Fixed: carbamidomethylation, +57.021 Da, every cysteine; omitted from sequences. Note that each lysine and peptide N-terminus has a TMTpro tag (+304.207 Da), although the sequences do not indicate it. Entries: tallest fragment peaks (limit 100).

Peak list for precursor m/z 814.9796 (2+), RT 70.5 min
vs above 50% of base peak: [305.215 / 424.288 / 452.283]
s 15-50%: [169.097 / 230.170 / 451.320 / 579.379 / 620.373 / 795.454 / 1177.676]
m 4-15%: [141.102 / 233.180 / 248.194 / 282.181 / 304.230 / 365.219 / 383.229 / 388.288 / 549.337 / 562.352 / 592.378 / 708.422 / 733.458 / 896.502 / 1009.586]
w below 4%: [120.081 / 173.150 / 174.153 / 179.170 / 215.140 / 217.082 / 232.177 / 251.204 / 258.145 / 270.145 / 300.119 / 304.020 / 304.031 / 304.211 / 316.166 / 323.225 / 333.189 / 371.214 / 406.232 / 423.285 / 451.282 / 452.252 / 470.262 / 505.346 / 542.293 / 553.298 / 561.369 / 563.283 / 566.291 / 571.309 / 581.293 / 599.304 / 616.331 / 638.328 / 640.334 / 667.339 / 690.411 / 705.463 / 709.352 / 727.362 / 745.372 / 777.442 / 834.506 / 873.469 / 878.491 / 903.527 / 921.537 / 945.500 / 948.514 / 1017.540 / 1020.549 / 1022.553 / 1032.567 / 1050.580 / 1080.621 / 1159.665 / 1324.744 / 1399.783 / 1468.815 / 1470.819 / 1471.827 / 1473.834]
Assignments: 451.32 y(1)+ +K; 579.38 y(2)+ +Q; 708.42 y(3)+ +E; 795.45 y(4)+ +S; 896.50 y(5)+ +T; 1009.59 y(6)+ +L; 1080.62 y(7)+ +A; 1177.68 y(8)+ +P; 452.28 b(1)+ +F; 549.34 b(2)+ +P; 620.37 b(3)+ +A; 733.46 b(4)+ +L; 834.51 b(5)+ +T; 921.54 b(6)+ +S; 1050.58 b(7)+ +E; 561.37 y(2)-H2O+; 562.35 y(2)-NH3+; 690.41 y(3)-H2O+; 777.44 y(4)-H2O+; 878.49 y(5)-H2O+; 1159.67 y(8)-H2O+; 903.53 b(6)-H2O+; 1032.57 b(7)-H2O+; 424.29 a(1)+; 592.38 a(3)+; 705.46 a(4)+; 141.10 int(PA-CO); 169.10 int(PA); 215.14 int(LT); 217.08 int(SE); 282.18 int(PAL); 383.23 int(PALT); 470.26 int(PALTS); 599.30 int(PALTSE); 120.08 imm F; 305.22 tag ion
Proposed peptide: FPALTSEQK, 0.99
Chemical formula: C62[13C]14H123N13[15N]4O21; Protein match: Fructose-bisphosphate aldolase B (Aldob, P00884); Residues: 5-13; Protein's organism: Rattus norvegicus; Neutral mass: 1627.945 Da

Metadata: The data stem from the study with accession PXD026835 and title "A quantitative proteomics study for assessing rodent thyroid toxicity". The biological source of the sample is Rattus norvegicus. Conditions of this sample: strain: Wistar (RjHan:WI), male; material: liver; fraction: 1. Protein cleavage by trypsin. MS2 spectra: HCD, acquired on Q Exactive HF.